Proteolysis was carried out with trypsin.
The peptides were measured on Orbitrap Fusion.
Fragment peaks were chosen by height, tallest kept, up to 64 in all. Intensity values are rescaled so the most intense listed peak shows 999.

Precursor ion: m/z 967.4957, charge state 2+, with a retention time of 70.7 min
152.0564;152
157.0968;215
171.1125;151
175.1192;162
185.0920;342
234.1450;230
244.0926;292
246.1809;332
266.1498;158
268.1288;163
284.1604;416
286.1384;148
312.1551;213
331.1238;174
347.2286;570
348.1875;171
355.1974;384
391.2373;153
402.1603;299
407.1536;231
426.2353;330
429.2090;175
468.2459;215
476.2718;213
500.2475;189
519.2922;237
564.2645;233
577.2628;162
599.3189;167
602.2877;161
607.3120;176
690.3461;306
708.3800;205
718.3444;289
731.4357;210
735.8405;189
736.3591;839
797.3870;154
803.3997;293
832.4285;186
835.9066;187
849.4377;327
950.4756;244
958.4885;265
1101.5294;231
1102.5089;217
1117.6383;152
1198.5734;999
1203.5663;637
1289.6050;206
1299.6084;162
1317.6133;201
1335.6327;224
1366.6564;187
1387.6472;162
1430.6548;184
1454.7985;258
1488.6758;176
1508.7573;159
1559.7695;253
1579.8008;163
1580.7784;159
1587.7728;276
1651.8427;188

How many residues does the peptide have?
It contains 18 residues.

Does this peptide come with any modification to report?
No modifications to list.

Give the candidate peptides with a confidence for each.
SPVAAFEDRETPSTVTVK
Certainty: near certain

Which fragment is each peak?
{"a2": 157.0968, "b2": 185.0920, "y2": 246.1809, "b3-H2O": 266.1498, "TPS-H2O internal": 268.1288, "b3": 284.1604, "TPS internal": 286.1384, "y3": 347.2286, "b4": 355.1974, "b5": 426.2353, "b11++": 602.2877, "y7": 731.4357, "b14-H2O++": 735.8405, "b16-H2O++": 835.9066, "precursor-H2O++": 958.4885, "b10": 1102.5089, "b11": 1203.5663, "b13": 1387.6472, "y13": 1508.7573, "a15": 1559.7695, "y14": 1579.8008, "b15": 1587.7728}

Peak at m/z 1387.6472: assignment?
Assignment for m/z 1387.6472: b13, i.e. the first 13 residues (SPVAAFEDRETPS), charge 1+.

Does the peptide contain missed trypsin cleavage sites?
1, C-terminal to R9.